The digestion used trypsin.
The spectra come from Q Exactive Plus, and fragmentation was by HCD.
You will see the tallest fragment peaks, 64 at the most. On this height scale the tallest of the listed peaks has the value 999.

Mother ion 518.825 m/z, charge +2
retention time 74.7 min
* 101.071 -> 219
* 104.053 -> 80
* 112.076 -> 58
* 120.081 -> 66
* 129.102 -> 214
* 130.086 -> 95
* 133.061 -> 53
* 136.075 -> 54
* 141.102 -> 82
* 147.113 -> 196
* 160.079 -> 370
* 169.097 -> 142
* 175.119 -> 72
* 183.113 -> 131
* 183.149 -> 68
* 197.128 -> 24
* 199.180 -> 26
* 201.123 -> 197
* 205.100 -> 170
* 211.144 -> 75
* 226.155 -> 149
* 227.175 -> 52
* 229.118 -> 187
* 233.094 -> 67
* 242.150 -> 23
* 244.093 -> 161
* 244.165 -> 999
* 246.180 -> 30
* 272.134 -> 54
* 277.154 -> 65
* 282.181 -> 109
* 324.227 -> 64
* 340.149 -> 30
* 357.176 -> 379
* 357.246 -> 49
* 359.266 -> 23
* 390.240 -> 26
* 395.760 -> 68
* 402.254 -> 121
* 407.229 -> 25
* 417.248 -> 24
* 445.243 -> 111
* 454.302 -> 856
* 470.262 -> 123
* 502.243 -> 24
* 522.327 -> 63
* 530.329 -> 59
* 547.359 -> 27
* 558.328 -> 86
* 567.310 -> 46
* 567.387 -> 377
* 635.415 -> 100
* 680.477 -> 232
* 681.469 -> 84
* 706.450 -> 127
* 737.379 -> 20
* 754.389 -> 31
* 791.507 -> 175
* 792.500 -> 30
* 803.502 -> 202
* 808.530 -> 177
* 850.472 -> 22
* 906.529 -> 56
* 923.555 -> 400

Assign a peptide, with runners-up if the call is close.
IDQLLPLPK
Confidence: 0.99
Also possible: none

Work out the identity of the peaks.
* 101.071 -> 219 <imm Q>
* 104.053 -> 80 <n/a>
* 112.076 -> 58 <n/a>
* 120.081 -> 66 <n/a>
* 129.102 -> 214 <y1-H2O>
* 130.086 -> 95 <y1-NH3>
* 133.061 -> 53 <n/a>
* 136.075 -> 54 <n/a>
* 141.102 -> 82 <n/a>
* 147.113 -> 196 <y1>
* 160.079 -> 370 <n/a>
* 169.097 -> 142 <n/a>
* 175.119 -> 72 <n/a>
* 183.113 -> 131 <n/a>
* 183.149 -> 68 <internal LP-CO>
* 197.128 -> 24 <n/a>
* 199.180 -> 26 <internal LL-CO>
* 201.123 -> 197 <a2>
* 205.100 -> 170 <n/a>
* 211.144 -> 75 <internal LP>
* 226.155 -> 149 <y2-H2O>
* 227.175 -> 52 <internal LL>
* 229.118 -> 187 <b2>
* 233.094 -> 67 <n/a>
* 242.150 -> 23 <internal QL>
* 244.093 -> 161 <internal DQ>
* 244.165 -> 999 <y2>
* 246.180 -> 30 <n/a>
* 272.134 -> 54 <n/a>
* 277.154 -> 65 <n/a>
* 282.181 -> 109 <n/a>
* 324.227 -> 64 <internal LLP>
* 340.149 -> 30 <b3-NH3>
* 357.176 -> 379 <b3>
* 357.246 -> 49 <y3>
* 359.266 -> 23 <n/a>
* 390.240 -> 26 <n/a>
* 395.760 -> 68 <n/a>
* 402.254 -> 121 <n/a>
* 407.229 -> 25 <n/a>
* 417.248 -> 24 <n/a>
* 445.243 -> 111 <n/a>
* 454.302 -> 856 <y4>
* 470.262 -> 123 <b4>
* 502.243 -> 24 <n/a>
* 522.327 -> 63 <n/a>
* 530.329 -> 59 <n/a>
* 547.359 -> 27 <n/a>
* 558.328 -> 86 <n/a>
* 567.310 -> 46 <n/a>
* 567.387 -> 377 <y5>
* 635.415 -> 100 <n/a>
* 680.477 -> 232 <n/a>
* 681.469 -> 84 <n/a>
* 706.450 -> 127 <n/a>
* 737.379 -> 20 <n/a>
* 754.389 -> 31 <n/a>
* 791.507 -> 175 <y7-NH3>
* 792.500 -> 30 <n/a>
* 803.502 -> 202 <n/a>
* 808.530 -> 177 <y7>
* 850.472 -> 22 <n/a>
* 906.529 -> 56 <y8-NH3>
* 923.555 -> 400 <y8>

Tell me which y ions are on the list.
y1, y2, y3, y4, y5, y7 and y8.

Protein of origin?
ATP synthase gamma chain (atpG, Q9KNH4), residues 185 to 193.

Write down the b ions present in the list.
b2, b3 and b4.

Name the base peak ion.
Peak m/z 244.165 -> y2: the last 2 residues (PK), charge 1+.